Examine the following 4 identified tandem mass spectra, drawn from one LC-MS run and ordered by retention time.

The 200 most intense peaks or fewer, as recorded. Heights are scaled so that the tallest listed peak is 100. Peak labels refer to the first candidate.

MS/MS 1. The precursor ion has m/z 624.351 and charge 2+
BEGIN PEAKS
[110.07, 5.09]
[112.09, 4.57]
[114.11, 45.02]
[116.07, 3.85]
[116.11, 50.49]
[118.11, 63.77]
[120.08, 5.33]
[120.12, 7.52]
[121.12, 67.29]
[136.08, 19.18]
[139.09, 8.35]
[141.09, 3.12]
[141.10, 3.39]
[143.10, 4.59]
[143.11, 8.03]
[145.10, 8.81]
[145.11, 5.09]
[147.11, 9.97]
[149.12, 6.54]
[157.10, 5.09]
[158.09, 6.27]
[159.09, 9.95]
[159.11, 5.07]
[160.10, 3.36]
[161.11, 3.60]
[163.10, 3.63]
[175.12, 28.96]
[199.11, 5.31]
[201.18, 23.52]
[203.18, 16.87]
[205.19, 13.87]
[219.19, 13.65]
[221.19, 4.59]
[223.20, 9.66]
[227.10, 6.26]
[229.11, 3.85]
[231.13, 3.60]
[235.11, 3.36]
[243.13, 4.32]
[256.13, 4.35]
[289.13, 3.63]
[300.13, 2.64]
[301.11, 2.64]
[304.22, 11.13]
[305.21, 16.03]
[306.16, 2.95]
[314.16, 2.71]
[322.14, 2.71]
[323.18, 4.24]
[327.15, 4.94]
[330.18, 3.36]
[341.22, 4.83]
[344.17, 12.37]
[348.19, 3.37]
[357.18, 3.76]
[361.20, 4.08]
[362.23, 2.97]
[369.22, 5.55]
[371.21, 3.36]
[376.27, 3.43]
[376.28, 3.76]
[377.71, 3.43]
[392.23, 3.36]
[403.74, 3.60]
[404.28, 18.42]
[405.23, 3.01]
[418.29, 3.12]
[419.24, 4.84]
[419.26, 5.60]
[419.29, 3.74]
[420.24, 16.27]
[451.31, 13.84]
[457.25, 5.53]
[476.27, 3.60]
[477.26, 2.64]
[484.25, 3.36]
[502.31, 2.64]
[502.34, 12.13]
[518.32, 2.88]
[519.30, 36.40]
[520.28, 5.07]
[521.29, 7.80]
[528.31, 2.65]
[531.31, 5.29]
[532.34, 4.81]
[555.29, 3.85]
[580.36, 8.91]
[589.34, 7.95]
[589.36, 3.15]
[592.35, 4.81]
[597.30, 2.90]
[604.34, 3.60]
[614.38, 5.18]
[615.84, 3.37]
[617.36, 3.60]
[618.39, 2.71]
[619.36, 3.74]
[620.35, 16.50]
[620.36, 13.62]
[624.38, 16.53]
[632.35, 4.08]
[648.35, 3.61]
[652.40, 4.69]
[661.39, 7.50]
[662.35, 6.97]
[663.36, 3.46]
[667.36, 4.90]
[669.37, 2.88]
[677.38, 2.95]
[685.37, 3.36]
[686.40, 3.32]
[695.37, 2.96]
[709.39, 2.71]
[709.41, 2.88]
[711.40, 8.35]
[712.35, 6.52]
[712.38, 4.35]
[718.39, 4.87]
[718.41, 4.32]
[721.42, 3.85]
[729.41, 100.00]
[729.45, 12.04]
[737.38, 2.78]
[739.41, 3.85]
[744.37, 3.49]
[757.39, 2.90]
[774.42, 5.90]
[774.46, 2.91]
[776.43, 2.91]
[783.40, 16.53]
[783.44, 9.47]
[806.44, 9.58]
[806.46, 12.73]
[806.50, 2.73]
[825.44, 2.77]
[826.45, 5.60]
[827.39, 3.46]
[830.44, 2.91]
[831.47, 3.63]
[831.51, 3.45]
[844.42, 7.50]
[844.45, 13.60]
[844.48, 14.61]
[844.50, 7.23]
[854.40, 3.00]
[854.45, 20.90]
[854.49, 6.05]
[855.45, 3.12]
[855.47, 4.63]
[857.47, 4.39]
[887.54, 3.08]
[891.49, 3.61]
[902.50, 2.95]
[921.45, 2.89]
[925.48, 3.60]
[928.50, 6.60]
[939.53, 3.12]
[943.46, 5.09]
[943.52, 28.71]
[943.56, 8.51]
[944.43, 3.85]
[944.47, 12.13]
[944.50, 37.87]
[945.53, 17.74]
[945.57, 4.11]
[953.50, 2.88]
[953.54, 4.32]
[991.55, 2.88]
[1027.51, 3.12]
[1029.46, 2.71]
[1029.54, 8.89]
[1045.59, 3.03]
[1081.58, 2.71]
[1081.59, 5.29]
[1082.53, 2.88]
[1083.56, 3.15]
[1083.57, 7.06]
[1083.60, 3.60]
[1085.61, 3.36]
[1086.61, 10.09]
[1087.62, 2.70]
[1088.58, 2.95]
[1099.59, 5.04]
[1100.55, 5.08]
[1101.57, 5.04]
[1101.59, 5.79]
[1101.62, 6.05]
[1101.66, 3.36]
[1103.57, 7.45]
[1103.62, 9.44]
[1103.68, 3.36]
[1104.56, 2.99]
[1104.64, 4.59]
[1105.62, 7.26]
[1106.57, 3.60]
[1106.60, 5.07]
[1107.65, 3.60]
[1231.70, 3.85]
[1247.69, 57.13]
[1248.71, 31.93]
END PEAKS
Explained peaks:
114.11 → reporter
116.11 → reporter
118.11 → reporter
120.12 → reporter
121.12 → reporter
158.09 → y_1-NH3
159.09 → immonium W
175.12 → y_1
256.13 → internal PTG
305.21 → tag ion
344.17 → y_2-NH3
361.20 → y_2
376.28 → a_1
404.28 → b_1
457.25 → y_3-NH3
519.30 → b_2
531.31 → y_4
555.29 → internal PTGIW
615.84 → precursor-NH3^2+
632.35 → y_5
711.40 → y_6-H2O
712.38 → y_6-NH3
729.41 → y_6
774.42 → b_5
827.39 → y_7-NH3
844.42 → y_7
1247.69 → precursor
1248.71 → precursor isotope
ID: [iTRAQ8plex]-VDPTGIWR
P(correct): 99%
Runners-up: n/a

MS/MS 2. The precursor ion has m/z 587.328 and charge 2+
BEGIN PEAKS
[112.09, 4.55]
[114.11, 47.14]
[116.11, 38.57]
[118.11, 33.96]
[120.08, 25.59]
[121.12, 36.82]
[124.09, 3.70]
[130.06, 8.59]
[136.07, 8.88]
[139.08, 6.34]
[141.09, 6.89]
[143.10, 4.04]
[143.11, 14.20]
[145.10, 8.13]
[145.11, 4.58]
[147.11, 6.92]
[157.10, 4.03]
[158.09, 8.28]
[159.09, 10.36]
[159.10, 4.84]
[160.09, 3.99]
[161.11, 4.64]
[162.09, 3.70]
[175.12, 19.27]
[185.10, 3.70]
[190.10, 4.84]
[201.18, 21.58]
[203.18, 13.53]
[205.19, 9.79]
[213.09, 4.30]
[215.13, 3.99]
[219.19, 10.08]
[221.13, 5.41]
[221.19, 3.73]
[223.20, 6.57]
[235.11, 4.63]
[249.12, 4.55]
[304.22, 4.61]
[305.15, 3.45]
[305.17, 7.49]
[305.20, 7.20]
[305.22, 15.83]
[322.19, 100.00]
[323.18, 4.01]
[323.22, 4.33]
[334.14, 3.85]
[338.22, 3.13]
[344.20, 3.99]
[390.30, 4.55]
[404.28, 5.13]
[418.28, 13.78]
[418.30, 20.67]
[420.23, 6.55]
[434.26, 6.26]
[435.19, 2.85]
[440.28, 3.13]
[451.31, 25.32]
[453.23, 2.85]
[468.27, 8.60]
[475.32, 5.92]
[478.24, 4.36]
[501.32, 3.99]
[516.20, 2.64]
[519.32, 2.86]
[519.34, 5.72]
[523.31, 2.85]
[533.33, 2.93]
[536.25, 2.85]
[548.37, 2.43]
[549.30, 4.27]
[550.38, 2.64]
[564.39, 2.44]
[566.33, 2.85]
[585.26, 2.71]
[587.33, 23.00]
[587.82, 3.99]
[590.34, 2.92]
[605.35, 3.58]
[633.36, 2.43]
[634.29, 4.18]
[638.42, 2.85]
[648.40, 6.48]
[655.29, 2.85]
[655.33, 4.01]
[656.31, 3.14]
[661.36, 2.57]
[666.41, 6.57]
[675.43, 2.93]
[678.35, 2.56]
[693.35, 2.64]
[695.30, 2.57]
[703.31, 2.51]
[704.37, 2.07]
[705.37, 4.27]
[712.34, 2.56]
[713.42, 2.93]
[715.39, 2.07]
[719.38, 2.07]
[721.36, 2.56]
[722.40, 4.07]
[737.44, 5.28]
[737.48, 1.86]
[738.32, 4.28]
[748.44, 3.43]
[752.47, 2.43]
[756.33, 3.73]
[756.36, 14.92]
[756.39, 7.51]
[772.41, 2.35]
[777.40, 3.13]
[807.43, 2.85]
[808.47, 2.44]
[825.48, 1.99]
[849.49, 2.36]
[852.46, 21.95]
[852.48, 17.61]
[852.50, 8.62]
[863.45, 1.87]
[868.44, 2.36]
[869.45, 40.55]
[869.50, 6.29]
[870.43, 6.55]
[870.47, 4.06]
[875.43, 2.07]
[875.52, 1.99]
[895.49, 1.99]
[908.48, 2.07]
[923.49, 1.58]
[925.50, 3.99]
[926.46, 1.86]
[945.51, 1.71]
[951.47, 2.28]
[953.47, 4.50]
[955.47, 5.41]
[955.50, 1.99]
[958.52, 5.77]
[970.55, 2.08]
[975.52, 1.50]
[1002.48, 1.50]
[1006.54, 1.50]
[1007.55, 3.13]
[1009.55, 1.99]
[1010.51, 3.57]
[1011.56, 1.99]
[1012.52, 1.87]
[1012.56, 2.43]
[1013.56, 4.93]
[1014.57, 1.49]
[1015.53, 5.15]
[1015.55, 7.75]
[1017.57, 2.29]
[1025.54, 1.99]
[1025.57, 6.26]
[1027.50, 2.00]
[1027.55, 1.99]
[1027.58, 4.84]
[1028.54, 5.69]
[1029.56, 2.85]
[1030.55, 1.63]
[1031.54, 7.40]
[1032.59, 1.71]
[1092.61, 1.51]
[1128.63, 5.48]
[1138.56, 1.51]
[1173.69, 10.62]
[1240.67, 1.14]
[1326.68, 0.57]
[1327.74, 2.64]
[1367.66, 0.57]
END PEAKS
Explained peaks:
114.11 → reporter
116.11 → reporter
118.11 → reporter
121.12 → reporter
158.09 → y_1-NH3
175.12 → y_1
305.17 → y_2-NH3
322.19 → y_2
334.14 → internal FAD
390.30 → a_1
418.30 → b_1
435.19 → internal TFAD
519.34 → b_2
638.42 → a_3
648.40 → b_3-H2O
655.33 → y_5
666.41 → b_3
737.44 → b_4
756.36 → y_6
852.48 → b_5
ID: [iTRAQ8plex]-ITFADFR
P(correct): 98%
Runners-up: n/a

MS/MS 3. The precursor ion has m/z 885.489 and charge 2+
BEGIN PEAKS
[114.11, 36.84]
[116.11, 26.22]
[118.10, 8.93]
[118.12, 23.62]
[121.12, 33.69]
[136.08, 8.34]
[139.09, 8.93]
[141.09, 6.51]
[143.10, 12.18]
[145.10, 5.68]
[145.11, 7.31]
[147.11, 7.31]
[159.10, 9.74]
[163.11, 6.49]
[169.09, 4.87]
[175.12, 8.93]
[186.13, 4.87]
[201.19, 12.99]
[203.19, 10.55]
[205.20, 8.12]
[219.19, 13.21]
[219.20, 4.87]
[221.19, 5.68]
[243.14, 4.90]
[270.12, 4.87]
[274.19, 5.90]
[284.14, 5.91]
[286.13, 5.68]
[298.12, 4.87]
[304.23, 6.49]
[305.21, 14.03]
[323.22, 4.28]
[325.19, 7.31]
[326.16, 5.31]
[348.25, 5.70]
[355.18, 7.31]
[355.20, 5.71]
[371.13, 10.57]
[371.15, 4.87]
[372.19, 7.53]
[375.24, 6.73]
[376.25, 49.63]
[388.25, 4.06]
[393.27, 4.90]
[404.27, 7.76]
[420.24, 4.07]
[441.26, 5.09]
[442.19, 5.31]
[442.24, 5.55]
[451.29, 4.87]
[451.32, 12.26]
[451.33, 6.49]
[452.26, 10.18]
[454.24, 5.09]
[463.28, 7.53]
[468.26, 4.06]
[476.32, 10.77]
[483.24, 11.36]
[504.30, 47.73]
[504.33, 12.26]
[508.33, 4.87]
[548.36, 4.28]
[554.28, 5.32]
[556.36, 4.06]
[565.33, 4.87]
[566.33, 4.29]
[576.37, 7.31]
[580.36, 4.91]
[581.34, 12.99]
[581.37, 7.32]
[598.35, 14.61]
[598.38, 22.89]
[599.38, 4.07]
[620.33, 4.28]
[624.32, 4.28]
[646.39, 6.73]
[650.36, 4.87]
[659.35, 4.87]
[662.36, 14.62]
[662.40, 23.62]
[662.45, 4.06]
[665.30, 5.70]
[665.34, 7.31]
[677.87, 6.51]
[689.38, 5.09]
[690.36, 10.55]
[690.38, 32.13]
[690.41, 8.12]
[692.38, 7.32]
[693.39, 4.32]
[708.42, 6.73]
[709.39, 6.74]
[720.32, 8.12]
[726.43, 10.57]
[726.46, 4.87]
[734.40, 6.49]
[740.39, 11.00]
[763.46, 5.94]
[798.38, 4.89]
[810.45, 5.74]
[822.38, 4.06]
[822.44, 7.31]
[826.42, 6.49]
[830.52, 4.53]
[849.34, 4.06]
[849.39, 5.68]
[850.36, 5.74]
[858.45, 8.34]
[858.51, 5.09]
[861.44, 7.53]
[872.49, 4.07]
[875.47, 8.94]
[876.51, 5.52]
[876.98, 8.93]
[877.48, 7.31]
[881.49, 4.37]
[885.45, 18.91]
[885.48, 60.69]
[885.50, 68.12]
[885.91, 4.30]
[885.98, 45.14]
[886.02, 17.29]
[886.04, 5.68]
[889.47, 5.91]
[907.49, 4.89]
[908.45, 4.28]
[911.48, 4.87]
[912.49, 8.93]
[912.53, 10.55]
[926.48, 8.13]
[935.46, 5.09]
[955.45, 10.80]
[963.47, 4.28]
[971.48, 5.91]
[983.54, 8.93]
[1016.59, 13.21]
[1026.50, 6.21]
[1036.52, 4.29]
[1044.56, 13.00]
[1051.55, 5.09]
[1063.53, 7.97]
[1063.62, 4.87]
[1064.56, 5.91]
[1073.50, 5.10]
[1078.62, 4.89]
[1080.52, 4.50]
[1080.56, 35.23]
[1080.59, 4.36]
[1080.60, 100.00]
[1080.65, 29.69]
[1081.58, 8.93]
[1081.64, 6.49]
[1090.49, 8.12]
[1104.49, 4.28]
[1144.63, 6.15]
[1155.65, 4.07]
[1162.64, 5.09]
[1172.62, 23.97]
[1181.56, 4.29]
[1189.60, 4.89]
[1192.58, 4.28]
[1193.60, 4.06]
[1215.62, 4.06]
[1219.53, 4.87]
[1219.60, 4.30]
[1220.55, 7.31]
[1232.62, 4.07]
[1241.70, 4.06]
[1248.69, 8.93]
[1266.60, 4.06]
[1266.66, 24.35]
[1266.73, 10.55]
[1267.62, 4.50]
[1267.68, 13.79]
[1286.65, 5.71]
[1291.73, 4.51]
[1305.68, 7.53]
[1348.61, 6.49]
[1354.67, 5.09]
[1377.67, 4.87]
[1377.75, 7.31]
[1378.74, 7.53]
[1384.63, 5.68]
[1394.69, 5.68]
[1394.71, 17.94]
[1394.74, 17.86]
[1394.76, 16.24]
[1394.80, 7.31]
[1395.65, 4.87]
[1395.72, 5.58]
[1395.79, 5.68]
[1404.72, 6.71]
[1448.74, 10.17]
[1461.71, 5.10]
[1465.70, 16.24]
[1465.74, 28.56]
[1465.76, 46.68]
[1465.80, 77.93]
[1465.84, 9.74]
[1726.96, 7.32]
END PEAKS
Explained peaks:
114.11 → reporter
116.11 → reporter
118.10 → reporter
118.12 → reporter
121.12 → reporter
175.12 → y_1
274.19 → y_2
305.21 → tag ion
325.19 → internal PLN
348.25 → a_1
355.18 → internal WPA
355.20 → y_6-NH3^2+
376.25 → b_1
476.32 → a_2
483.24 → internal QWPA
504.30 → b_2
581.34 → y_5-NH3
662.40 → a_3
690.38 → b_3
709.39 → y_6-NH3
726.43 → y_6
876.51 → precursor-H2O^2+
876.98 → precursor-NH3^2+
877.48 → precursor-NH3^2+ isotope
983.54 → y_8
1044.56 → b_6
1080.60 → y_9
1144.63 → a_7
1172.62 → b_7
1266.66 → y_10
1394.74 → y_11
ID: [iTRAQ8plex]-AQWPAWQPLNVR
P(correct): 99%
Runners-up: n/a

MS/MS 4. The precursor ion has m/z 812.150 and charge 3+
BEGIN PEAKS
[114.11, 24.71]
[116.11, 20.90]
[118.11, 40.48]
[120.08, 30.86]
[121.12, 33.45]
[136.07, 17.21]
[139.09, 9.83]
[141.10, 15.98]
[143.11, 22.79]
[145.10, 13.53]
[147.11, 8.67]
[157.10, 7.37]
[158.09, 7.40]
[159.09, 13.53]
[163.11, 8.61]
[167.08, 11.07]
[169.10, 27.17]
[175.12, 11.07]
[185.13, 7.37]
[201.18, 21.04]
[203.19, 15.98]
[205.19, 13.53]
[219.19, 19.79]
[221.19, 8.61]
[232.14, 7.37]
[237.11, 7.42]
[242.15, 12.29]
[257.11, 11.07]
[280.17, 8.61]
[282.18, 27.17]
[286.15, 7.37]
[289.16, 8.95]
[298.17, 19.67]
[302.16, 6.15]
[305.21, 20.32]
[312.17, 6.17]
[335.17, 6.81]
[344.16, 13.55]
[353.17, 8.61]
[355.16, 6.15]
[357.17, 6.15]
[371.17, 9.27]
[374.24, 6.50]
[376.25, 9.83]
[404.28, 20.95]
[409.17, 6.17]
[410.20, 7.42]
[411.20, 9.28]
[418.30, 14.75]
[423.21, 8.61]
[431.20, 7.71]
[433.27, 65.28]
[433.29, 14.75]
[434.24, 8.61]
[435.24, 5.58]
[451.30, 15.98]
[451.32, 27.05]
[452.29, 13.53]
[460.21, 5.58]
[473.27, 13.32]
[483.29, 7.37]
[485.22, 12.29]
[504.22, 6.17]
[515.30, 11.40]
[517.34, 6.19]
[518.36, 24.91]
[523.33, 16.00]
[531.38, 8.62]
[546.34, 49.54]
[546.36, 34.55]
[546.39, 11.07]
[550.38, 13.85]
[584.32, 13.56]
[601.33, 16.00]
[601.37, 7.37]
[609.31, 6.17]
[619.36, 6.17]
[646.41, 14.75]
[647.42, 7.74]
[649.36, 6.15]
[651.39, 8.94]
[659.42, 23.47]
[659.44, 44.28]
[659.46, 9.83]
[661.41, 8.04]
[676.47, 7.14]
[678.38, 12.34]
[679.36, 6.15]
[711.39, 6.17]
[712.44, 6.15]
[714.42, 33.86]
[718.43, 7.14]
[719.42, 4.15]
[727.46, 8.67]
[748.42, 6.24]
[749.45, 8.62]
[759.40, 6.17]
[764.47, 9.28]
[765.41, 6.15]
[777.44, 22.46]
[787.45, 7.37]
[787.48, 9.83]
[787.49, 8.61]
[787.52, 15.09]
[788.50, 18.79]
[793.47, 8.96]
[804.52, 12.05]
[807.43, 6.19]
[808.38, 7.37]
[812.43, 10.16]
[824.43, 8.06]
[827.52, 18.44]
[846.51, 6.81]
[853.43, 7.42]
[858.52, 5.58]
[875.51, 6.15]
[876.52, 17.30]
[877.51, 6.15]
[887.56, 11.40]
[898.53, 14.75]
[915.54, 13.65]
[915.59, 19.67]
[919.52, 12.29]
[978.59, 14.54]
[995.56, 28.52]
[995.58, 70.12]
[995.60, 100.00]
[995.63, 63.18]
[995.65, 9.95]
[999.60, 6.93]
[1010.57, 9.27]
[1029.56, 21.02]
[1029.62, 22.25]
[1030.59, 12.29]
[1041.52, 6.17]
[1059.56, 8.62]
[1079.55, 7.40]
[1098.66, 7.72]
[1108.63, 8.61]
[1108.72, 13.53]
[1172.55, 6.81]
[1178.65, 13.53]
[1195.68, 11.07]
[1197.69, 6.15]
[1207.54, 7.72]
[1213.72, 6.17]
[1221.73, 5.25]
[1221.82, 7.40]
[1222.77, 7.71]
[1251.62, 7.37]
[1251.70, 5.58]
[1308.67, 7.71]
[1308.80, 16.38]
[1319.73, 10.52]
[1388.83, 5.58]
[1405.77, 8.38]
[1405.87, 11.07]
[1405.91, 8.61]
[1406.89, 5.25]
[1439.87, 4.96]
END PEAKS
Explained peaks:
114.11 → reporter
116.11 → reporter
118.11 → reporter
121.12 → reporter
175.12 → y_1
232.14 → y_2
280.17 → internal PSL-H2O
282.18 → internal LPA
298.17 → internal PSL
433.27 → b_1
483.29 → internal IIQQ
518.36 → a_2
546.36 → b_2
584.32 → y_5-NH3
601.33 → y_5
659.44 → b_3
714.42 → y_6
787.49 → b_4
827.52 → y_7
898.53 → y_8
978.59 → y_9-NH3
995.60 → y_9
1029.62 → b_6
1108.63 → b_7-H2O
1195.68 → b_8-H2O
1308.80 → y_12
1388.83 → y_13-NH3
1405.87 → y_13
1439.87 → b_10
ID: [iTRAQ8plex]-QIIQQNPSLLPALLQQIGR
P(correct): 99%
Runners-up: n/a

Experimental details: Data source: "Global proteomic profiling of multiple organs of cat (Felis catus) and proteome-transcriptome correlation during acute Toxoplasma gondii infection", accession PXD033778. The analysed material came from Felis catus. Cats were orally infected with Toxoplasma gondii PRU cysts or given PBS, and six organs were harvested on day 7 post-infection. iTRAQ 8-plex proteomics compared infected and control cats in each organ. Protein digestion was performed with trypsin. MS used: TripleTOF 5600.